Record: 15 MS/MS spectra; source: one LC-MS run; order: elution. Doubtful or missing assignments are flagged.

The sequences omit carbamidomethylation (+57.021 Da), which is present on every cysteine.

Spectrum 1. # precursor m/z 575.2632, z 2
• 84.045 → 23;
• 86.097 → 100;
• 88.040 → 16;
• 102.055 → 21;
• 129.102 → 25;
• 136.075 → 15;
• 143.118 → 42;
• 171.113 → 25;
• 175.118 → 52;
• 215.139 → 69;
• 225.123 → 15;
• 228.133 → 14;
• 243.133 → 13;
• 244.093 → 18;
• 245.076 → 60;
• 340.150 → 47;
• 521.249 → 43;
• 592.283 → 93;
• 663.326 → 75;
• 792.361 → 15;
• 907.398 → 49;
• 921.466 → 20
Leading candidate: ELDEAASCVR (0.99)
Elemental formula: C45H76N14O19S
Share of listed intensity explained: 81%
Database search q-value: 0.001
From protein: MI domain-containing protein (THAPSDRAFT_264946, B8CGN8)
Peaks accounted for:
• 84.045 → 23 "Imm-E-H2O";
• 86.097 → 100 "Imm-L/I";
• 88.040 → 16 "Imm-D";
• 102.055 → 21 "a1";
• 129.102 → 25 "?";
• 136.075 → 15 "?";
• 143.118 → 42 "?";
• 171.113 → 25 "?";
• 175.118 → 52 "y1";
• 215.139 → 69 "a2";
• 225.123 → 15 "b2-H2O";
• 228.133 → 14 "?";
• 243.133 → 13 "b2";
• 244.093 → 18 "?";
• 245.076 → 60 "DE internal";
• 340.150 → 47 "b3-H2O";
• 521.249 → 43 "y4";
• 592.283 → 93 "y5";
• 663.326 → 75 "y6";
• 792.361 → 15 "y7";
• 907.398 → 49 "y8";
• 921.466 → 20 "?"

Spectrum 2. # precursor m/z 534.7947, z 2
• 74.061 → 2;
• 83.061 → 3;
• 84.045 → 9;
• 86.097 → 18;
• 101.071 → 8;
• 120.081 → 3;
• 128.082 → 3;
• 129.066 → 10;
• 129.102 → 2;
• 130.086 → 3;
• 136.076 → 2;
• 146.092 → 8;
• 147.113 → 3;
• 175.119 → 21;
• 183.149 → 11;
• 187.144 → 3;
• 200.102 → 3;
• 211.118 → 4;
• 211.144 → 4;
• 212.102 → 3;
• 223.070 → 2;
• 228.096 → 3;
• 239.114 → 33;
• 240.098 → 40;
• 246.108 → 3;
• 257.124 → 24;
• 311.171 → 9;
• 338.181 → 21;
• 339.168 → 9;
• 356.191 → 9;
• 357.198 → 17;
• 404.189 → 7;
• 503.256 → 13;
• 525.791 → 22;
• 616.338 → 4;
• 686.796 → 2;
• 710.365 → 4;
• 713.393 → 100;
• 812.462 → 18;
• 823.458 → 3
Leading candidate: QQVPLVNDR (0.99)
Elemental formula: C45H77N15O15
Share of listed intensity explained: 83%
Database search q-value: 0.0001
Peaks accounted for:
• 74.061 → 2 "?";
• 83.061 → 3 "?";
• 84.045 → 9 "Imm-Q-NH3";
• 86.097 → 18 "Imm-L/I";
• 101.071 → 8 "a1";
• 120.081 → 3 "?";
• 128.082 → 3 "?";
• 129.066 → 10 "?";
• 129.102 → 2 "?";
• 130.086 → 3 "?";
• 136.076 → 2 "?";
• 146.092 → 8 "?";
• 147.113 → 3 "?";
• 175.119 → 21 "y1";
• 183.149 → 11 "PL-CO internal";
• 187.144 → 3 "?";
• 200.102 → 3 "?";
• 211.118 → 4 "?";
• 211.144 → 4 "PL internal";
• 212.102 → 3 "?";
• 223.070 → 2 "?";
• 228.096 → 3 "?";
• 239.114 → 33 "b2-H2O";
• 240.098 → 40 "b2-NH3";
• 246.108 → 3 "?";
• 257.124 → 24 "b2";
• 311.171 → 9 "?";
• 338.181 → 21 "b3-H2O";
• 339.168 → 9 "b3-NH3";
• 356.191 → 9 "b3";
• 357.198 → 17 "y6²⁺";
• 404.189 → 7 "y3";
• 503.256 → 13 "y4";
• 525.791 → 22 "precursor-H2O²⁺";
• 616.338 → 4 "y5";
• 686.796 → 2 "?";
• 710.365 → 4 "?";
• 713.393 → 100 "y6";
• 812.462 → 18 "y7";
• 823.458 → 3 "?"

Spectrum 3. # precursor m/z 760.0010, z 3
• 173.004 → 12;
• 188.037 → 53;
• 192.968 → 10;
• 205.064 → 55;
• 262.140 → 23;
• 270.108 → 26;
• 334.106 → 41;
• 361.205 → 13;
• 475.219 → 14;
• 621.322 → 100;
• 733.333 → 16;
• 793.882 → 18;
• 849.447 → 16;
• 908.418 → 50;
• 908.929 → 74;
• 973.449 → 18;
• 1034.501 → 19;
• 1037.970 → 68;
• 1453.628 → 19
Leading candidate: GM[+15.9949]EETEGTNAAHGEAGVPYVDK (0.90)
Elemental formula: C94H144N26O38S
Share of listed intensity explained: 53%
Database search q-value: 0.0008
Peaks accounted for:
• 173.004 → 12 "?";
• 188.037 → 53 "?";
• 192.968 → 10 "?";
• 205.064 → 55 "b2";
• 262.140 → 23 "y2";
• 270.108 → 26 "b3-CH4SO";
• 334.106 → 41 "b3";
• 361.205 → 13 "y3";
• 475.219 → 14 "PYVD internal";
• 621.322 → 100 "y5";
• 733.333 → 16 "?";
• 793.882 → 18 "?";
• 849.447 → 16 "?";
• 908.418 → 50 "y18²⁺";
• 908.929 → 74 "?";
• 973.449 → 18 "?";
• 1034.501 → 19 "y10";
• 1037.970 → 68 "?";
• 1453.628 → 19 "?"

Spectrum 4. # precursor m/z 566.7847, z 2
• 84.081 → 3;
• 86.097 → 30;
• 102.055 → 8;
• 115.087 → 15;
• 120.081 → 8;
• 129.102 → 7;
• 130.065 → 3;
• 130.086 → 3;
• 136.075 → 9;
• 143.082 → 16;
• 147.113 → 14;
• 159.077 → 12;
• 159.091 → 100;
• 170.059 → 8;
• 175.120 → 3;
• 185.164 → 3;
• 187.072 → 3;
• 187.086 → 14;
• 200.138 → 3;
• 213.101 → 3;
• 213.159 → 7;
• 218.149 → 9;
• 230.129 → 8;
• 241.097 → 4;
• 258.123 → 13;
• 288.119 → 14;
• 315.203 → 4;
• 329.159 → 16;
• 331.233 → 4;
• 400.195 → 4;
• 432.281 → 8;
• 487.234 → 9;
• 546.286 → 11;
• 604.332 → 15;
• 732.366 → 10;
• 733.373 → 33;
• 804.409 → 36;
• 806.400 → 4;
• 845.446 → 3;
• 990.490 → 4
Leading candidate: AAWAEGDTLAK (0.99)
Elemental formula: C50H77N13O17
Share of listed intensity explained: 78%
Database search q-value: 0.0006
From protein: RL14, ribosomal protein 14 60S large ribosomal subunit (RL14, B8BUA7)
Peaks accounted for:
• 84.081 → 3 "Imm-K-NH3";
• 86.097 → 30 "Imm-L/I";
• 102.055 → 8 "Imm-E";
• 115.087 → 15 "a2";
• 120.081 → 8 "?";
• 129.102 → 7 "y1-H2O";
• 130.065 → 3 "?";
• 130.086 → 3 "y1-NH3";
• 136.075 → 9 "?";
• 143.082 → 16 "b2";
• 147.113 → 14 "y1";
• 159.077 → 12 "EG-CO internal";
• 159.091 → 100 "Imm-W";
• 170.059 → 8 "?";
• 175.120 → 3 "?";
• 185.164 → 3 "?";
• 187.072 → 3 "EG internal";
• 187.086 → 14 "?";
• 200.138 → 3 "y2-H2O";
• 213.101 → 3 "?";
• 213.159 → 7 "?";
• 218.149 → 9 "y2";
• 230.129 → 8 "AW-CO internal";
• 241.097 → 4 "?";
• 258.123 → 13 "AW internal";
• 288.119 → 14 "?";
• 315.203 → 4 "?";
• 329.159 → 16 "b3";
• 331.233 → 4 "y3";
• 400.195 → 4 "b4";
• 432.281 → 8 "y4";
• 487.234 → 9 "y9-NH3²⁺";
• 546.286 → 11 "?";
• 604.332 → 15 "y6";
• 732.366 → 10 "?";
• 733.373 → 33 "y7";
• 804.409 → 36 "y8";
• 806.400 → 4 "?";
• 845.446 → 3 "?";
• 990.490 → 4 "y9"

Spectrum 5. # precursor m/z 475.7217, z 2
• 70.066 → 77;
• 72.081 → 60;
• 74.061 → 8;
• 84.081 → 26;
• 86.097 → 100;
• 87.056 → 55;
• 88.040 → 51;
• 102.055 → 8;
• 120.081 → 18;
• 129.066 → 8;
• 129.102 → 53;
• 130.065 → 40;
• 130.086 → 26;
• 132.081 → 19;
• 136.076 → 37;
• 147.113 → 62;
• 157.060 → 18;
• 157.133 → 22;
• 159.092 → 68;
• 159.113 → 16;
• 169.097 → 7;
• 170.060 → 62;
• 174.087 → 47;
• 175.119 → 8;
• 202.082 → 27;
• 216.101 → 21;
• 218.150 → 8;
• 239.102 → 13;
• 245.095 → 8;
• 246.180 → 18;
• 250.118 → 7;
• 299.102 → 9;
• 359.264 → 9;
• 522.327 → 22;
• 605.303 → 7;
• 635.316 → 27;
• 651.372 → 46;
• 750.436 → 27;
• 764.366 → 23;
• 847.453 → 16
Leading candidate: WEGSSWAK (0.95)
Elemental formula: C44H59N11O13
Share of listed intensity explained: 25%
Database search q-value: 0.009
From protein: RL14, ribosomal protein 14 60S large ribosomal subunit (RL14, B8BUA7)
Peaks accounted for:
• 70.066 → 77 "?";
• 72.081 → 60 "?";
• 74.061 → 8 "?";
• 84.081 → 26 "Imm-K-NH3";
• 86.097 → 100 "?";
• 87.056 → 55 "?";
• 88.040 → 51 "?";
• 102.055 → 8 "Imm-E";
• 120.081 → 18 "?";
• 129.066 → 8 "?";
• 129.102 → 53 "y1-H2O";
• 130.065 → 40 "?";
• 130.086 → 26 "y1-NH3";
• 132.081 → 19 "?";
• 136.076 → 37 "?";
• 147.113 → 62 "y1";
• 157.060 → 18 "?";
• 157.133 → 22 "?";
• 159.092 → 68 "Imm-W";
• 159.113 → 16 "?";
• 169.097 → 7 "?";
• 170.060 → 62 "?";
• 174.087 → 47 "?";
• 175.119 → 8 "?";
• 202.082 → 27 "?";
• 216.101 → 21 "?";
• 218.150 → 8 "y2";
• 239.102 → 13 "?";
• 245.095 → 8 "?";
• 246.180 → 18 "?";
• 250.118 → 7 "?";
• 299.102 → 9 "?";
• 359.264 → 9 "?";
• 522.327 → 22 "?";
• 605.303 → 7 "?";
• 635.316 → 27 "y6";
• 651.372 → 46 "?";
• 750.436 → 27 "?";
• 764.366 → 23 "y7";
• 847.453 → 16 "?"
Probably mixed in: NSVEYLVK [z=2] - b2 202.082, y2 246.180, y3 359.264, y4 522.327, y5 651.372, y6 750.436

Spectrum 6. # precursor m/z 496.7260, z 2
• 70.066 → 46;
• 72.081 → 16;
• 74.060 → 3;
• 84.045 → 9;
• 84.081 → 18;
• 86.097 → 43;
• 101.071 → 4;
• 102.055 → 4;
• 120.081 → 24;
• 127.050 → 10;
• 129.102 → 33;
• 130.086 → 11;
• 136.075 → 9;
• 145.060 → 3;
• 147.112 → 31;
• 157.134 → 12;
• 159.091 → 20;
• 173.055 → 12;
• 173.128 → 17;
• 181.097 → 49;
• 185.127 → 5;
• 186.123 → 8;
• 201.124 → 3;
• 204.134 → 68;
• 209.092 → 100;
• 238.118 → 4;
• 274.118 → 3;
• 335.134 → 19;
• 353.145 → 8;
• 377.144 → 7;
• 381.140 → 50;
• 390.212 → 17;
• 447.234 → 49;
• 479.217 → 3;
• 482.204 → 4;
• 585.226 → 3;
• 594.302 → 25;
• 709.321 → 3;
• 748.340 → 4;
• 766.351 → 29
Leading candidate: EPGDFGWGK (0.99)
Elemental formula: C46H61N11O14
Share of listed intensity explained: 73%
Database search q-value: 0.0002
From protein: Fucoxanthin chlorophyll a/c light-harvesting protein, lhcr type (Lhcr14, B8C0K4)
Peaks accounted for:
• 70.066 → 46 "Imm-P";
• 72.081 → 16 "?";
• 74.060 → 3 "?";
• 84.045 → 9 "Imm-E-H2O";
• 84.081 → 18 "Imm-K-NH3";
• 86.097 → 43 "?";
• 101.071 → 4 "?";
• 102.055 → 4 "a1";
• 120.081 → 24 "Imm-F";
• 127.050 → 10 "?";
• 129.102 → 33 "y1-H2O";
• 130.086 → 11 "y1-NH3";
• 136.075 → 9 "?";
• 145.060 → 3 "GD-CO internal";
• 147.112 → 31 "y1";
• 157.134 → 12 "?";
• 159.091 → 20 "Imm-W";
• 173.055 → 12 "GD internal";
• 173.128 → 17 "?";
• 181.097 → 49 "?";
• 185.127 → 5 "?";
• 186.123 → 8 "y2-H2O";
• 201.124 → 3 "?";
• 204.134 → 68 "y2";
• 209.092 → 100 "b2-H2O";
• 238.118 → 4 "?";
• 274.118 → 3 "?";
• 335.134 → 19 "?";
• 353.145 → 8 "?";
• 377.144 → 7 "GDFG internal";
• 381.140 → 50 "b4-H2O";
• 390.212 → 17 "y3";
• 447.234 → 49 "y4";
• 479.217 → 3 "?";
• 482.204 → 4 "?";
• 585.226 → 3 "b6-H2O";
• 594.302 → 25 "y5";
• 709.321 → 3 "?";
• 748.340 → 4 "y7-H2O";
• 766.351 → 29 "y7"

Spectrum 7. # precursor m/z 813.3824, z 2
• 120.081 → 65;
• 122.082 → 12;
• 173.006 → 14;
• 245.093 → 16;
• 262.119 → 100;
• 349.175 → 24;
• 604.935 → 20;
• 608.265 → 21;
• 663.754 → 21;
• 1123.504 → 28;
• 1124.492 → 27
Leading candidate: FNLQNSNSLCVDSK (0.90)
Elemental formula: C67H108N20O25S
Share of listed intensity explained: 73%
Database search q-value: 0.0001
From protein: WSC domain-containing protein (THAPSDRAFT_23684, B8C6H5)
Peaks accounted for:
• 120.081 → 65 "Imm-F";
• 122.082 → 12 "?";
• 173.006 → 14 "?";
• 245.093 → 16 "b2-NH3";
• 262.119 → 100 "b2";
• 349.175 → 24 "y3";
• 604.935 → 20 "?";
• 608.265 → 21 "y5";
• 663.754 → 21 "?";
• 1123.504 → 28 "y10";
• 1124.492 → 27 "?"

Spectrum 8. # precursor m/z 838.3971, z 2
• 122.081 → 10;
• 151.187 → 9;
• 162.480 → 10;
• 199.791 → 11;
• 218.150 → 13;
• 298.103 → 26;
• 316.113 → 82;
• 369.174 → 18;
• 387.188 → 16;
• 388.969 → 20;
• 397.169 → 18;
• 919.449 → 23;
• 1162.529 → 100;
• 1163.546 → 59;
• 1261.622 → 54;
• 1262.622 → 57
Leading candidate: EGEVVDQACDELIAK (0.90)
Elemental formula: C69H114N18O28S
Share of listed intensity explained: 71%
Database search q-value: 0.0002
From protein: Aconitate hydratase B (acnB, B8C3V9)
Peaks accounted for:
• 122.081 → 10 "?";
• 151.187 → 9 "?";
• 162.480 → 10 "?";
• 199.791 → 11 "?";
• 218.150 → 13 "y2";
• 298.103 → 26 "b3-H2O";
• 316.113 → 82 "b3";
• 369.174 → 18 "?";
• 387.188 → 16 "?";
• 388.969 → 20 "?";
• 397.169 → 18 "b4-H2O";
• 919.449 → 23 "y8";
• 1162.529 → 100 "y10";
• 1163.546 → 59 "?";
• 1261.622 → 54 "y11";
• 1262.622 → 57 "y11 isotope"

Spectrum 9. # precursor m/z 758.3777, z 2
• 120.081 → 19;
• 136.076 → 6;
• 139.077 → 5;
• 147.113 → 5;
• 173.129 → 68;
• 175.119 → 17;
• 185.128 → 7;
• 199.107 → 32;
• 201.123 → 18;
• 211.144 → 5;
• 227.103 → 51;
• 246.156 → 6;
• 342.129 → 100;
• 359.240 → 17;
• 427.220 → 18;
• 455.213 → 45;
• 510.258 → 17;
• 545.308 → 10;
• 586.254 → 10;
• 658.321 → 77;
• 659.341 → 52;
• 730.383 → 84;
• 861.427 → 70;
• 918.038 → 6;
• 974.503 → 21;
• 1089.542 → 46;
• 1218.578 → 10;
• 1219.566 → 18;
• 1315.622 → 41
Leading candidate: SIPEDLMANADLAR (0.99)
Elemental formula: C63H106N18O23S
Share of listed intensity explained: 91%
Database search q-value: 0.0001
From protein: RL4e, ribosomal protein 4e 60S large ribosomal subunit (RL4e, B8C239)
Peaks accounted for:
• 120.081 → 19 "?";
• 136.076 → 6 "?";
• 139.077 → 5 "?";
• 147.113 → 5 "?";
• 173.129 → 68 "a2";
• 175.119 → 17 "y1";
• 185.128 → 7 "LA internal";
• 199.107 → 32 "PE-CO internal";
• 201.123 → 18 "b2";
• 211.144 → 5 "IP internal";
• 227.103 → 51 "PE internal";
• 246.156 → 6 "y2";
• 342.129 → 100 "PED internal";
• 359.240 → 17 "y3";
• 427.220 → 18 "b4";
• 455.213 → 45 "IPED internal";
• 510.258 → 17 "?";
• 545.308 → 10 "y5";
• 586.254 → 10 "PEDLM internal";
• 658.321 → 77 "y12²⁺";
• 659.341 → 52 "y6";
• 730.383 → 84 "y7";
• 861.427 → 70 "y8";
• 918.038 → 6 "?";
• 974.503 → 21 "y9";
• 1089.542 → 46 "y10";
• 1218.578 → 10 "y11";
• 1219.566 → 18 "?";
• 1315.622 → 41 "y12"

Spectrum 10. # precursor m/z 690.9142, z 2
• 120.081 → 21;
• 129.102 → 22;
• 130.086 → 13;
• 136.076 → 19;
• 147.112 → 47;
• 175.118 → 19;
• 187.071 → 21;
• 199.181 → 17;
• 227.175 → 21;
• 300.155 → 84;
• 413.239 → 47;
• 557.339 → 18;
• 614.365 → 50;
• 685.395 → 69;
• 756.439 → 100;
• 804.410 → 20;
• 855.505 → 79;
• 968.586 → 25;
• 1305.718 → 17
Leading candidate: EGLLLVAAGPSVVR (0.99)
Elemental formula: C62H109N17O18
Share of listed intensity explained: 78%
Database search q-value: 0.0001
Peaks accounted for:
• 120.081 → 21 "?";
• 129.102 → 22 "?";
• 130.086 → 13 "?";
• 136.076 → 19 "?";
• 147.112 → 47 "?";
• 175.118 → 19 "y1";
• 187.071 → 21 "b2";
• 199.181 → 17 "LL-CO internal";
• 227.175 → 21 "LL internal";
• 300.155 → 84 "b3";
• 413.239 → 47 "b4";
• 557.339 → 18 "y5";
• 614.365 → 50 "y6";
• 685.395 → 69 "y7";
• 756.439 → 100 "y8";
• 804.410 → 20 "?";
• 855.505 → 79 "y9";
• 968.586 → 25 "y10";
• 1305.718 → 17 "?"

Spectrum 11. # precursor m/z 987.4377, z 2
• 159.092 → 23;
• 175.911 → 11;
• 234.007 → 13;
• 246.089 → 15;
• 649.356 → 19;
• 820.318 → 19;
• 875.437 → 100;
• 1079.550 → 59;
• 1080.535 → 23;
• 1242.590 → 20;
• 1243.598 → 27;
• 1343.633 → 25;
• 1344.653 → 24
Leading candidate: VDDDWTYGFPELSSSQK (0.90)
Elemental formula: C88H124N20O32
Share of listed intensity explained: 57%
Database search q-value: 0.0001
From protein: N-acetyl-gamma-glutamyl-phosphate reductase, urea cycle (AGPR, B8BUF7)
Peaks accounted for:
• 159.092 → 23 "Imm-W";
• 175.911 → 11 "?";
• 234.007 → 13 "?";
• 246.089 → 15 "?";
• 649.356 → 19 "y6";
• 820.318 → 19 "?";
• 875.437 → 100 "y8";
• 1079.550 → 59 "?";
• 1080.535 → 23 "?";
• 1242.590 → 20 "y11";
• 1243.598 → 27 "y11 isotope";
• 1343.633 → 25 "y12";
• 1344.653 → 24 "?"

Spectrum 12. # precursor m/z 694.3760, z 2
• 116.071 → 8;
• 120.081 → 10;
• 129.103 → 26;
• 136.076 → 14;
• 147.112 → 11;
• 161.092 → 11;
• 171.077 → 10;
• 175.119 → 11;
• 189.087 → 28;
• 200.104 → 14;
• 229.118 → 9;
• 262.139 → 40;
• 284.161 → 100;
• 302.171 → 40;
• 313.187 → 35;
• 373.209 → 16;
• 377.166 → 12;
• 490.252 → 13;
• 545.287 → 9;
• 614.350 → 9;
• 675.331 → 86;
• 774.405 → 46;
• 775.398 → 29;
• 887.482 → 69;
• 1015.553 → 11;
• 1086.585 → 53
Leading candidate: STIAQLVGQLDDK (0.99)
Elemental formula: C59H102N16O22
Share of listed intensity explained: 89%
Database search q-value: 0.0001
From protein: ATP synthase subunit alpha (atpA, B8C6C6)
Peaks accounted for:
• 116.071 → 8 "?";
• 120.081 → 10 "?";
• 129.103 → 26 "y1-H2O";
• 136.076 → 14 "?";
• 147.112 → 11 "y1";
• 161.092 → 11 "a2";
• 171.077 → 10 "b2-H2O";
• 175.119 → 11 "?";
• 189.087 → 28 "b2";
• 200.104 → 14 "AQ internal";
• 229.118 → 9 "LD internal";
• 262.139 → 40 "y2";
• 284.161 → 100 "b3-H2O";
• 302.171 → 40 "b3";
• 313.187 → 35 "IAQ internal";
• 373.209 → 16 "b4";
• 377.166 → 12 "y3";
• 490.252 → 13 "y4";
• 545.287 → 9 "?";
• 614.350 → 9 "b6";
• 675.331 → 86 "y6";
• 774.405 → 46 "y7";
• 775.398 → 29 "?";
• 887.482 → 69 "y8";
• 1015.553 → 11 "y9";
• 1086.585 → 53 "y10"

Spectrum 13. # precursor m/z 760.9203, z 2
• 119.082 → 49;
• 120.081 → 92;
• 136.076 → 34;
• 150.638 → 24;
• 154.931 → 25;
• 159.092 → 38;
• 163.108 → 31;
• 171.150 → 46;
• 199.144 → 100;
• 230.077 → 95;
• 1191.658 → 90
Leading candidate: VVMPLETLLTNYK (0.60)
Peaks accounted for:
• 119.082 → 49 "?";
• 120.081 → 92 "?";
• 136.076 → 34 "Imm-Y";
• 150.638 → 24 "?";
• 154.931 → 25 "?";
• 159.092 → 38 "?";
• 163.108 → 31 "?";
• 171.150 → 46 "a2";
• 199.144 → 100 "b2";
• 230.077 → 95 "?";
• 1191.658 → 90 "y10"

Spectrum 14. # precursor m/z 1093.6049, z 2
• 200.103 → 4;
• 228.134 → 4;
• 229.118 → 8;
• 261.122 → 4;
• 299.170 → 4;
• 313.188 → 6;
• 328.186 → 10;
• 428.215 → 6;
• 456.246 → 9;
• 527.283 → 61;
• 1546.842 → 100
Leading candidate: DLVQAIPYTAIQNGLLTVEK (0.90)
Elemental formula: C99H164N24O31
Share of listed intensity explained: 97%
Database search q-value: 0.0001
From protein: Aconitate hydratase B (acnB, B8C3V9)
Peaks accounted for:
• 200.103 → 4 "QA internal";
• 228.134 → 4 "VQ internal";
• 229.118 → 8 "b2";
• 261.122 → 4 "PY internal";
• 299.170 → 4 "VQA internal";
• 313.188 → 6 "QAI internal";
• 328.186 → 10 "b3";
• 428.215 → 6 "?";
• 456.246 → 9 "b4";
• 527.283 → 61 "b5";
• 1546.842 → 100 "y14"

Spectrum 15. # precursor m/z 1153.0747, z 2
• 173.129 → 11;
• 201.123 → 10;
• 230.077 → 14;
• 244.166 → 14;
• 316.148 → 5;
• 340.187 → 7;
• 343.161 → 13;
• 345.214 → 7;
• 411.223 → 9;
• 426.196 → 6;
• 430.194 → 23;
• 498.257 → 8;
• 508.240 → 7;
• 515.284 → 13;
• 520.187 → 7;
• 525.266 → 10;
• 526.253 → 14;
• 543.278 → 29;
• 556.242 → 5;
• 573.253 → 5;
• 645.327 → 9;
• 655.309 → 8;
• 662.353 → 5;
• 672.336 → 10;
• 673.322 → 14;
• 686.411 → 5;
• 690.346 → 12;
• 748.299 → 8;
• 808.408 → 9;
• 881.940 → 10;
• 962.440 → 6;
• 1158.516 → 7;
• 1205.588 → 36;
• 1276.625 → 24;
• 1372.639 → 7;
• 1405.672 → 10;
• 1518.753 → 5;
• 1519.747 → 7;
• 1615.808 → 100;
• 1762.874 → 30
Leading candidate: TVDNIFPLEAPFCDIDLTPK (0.99)
Elemental formula: C105H161N23O33S
Share of listed intensity explained: 88%
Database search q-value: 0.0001
From protein: Solute-binding protein family 5 domain-containing protein (THAPSDRAFT_bd938, B8LEL7)
Peaks accounted for:
• 173.129 → 11 "a2";
• 201.123 → 10 "b2";
• 230.077 → 14 "DN internal";
• 244.166 → 14 "y2";
• 316.148 → 5 "b3";
• 340.187 → 7 "PLE internal";
• 343.161 → 13 "DNI internal";
• 345.214 → 7 "y3";
• 411.223 → 9 "PLEA internal";
• 426.196 → 6 "?";
• 430.194 → 23 "b4";
• 498.257 → 8 "?";
• 508.240 → 7 "?";
• 515.284 → 13 "a5";
• 520.187 → 7 "PFCD internal";
• 525.266 → 10 "b5-H2O";
• 526.253 → 14 "b5-NH3";
• 543.278 → 29 "b5";
• 556.242 → 5 "?";
• 573.253 → 5 "?";
• 645.327 → 9 "?";
• 655.309 → 8 "?";
• 662.353 → 5 "a6";
• 672.336 → 10 "b6-H2O";
• 673.322 → 14 "b6-NH3";
• 686.411 → 5 "y6";
• 690.346 → 12 "b6";
• 748.299 → 8 "PFCDID internal";
• 808.408 → 9 "y14²⁺";
• 881.940 → 10 "y15²⁺";
• 962.440 → 6 "?";
• 1158.516 → 7 "?";
• 1205.588 → 36 "y10";
• 1276.625 → 24 "y11";
• 1372.639 → 7 "?";
• 1405.672 → 10 "y12";
• 1518.753 → 5 "y13";
• 1519.747 → 7 "y13 isotope";
• 1615.808 → 100 "y14";
• 1762.874 → 30 "y15"

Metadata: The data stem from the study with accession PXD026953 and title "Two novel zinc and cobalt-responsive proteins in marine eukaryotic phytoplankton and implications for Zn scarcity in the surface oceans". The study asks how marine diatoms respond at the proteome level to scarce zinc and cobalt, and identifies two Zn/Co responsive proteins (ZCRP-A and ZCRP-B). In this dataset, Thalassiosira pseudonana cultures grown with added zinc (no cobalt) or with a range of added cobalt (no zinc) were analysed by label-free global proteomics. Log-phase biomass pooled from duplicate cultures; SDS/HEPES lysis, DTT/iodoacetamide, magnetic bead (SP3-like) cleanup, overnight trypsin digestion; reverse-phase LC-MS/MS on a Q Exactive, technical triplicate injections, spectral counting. Experimental condition: organism: Thalassiosira pseudonana; strain: CCMP1335; material: whole cells; treatment: zinc added (no cobalt); time: log phase; medium: EDTA-buffered trace metal seawater medium. Peptides were produced with trypsin as the protease. Note that the instrument was Q Exactive.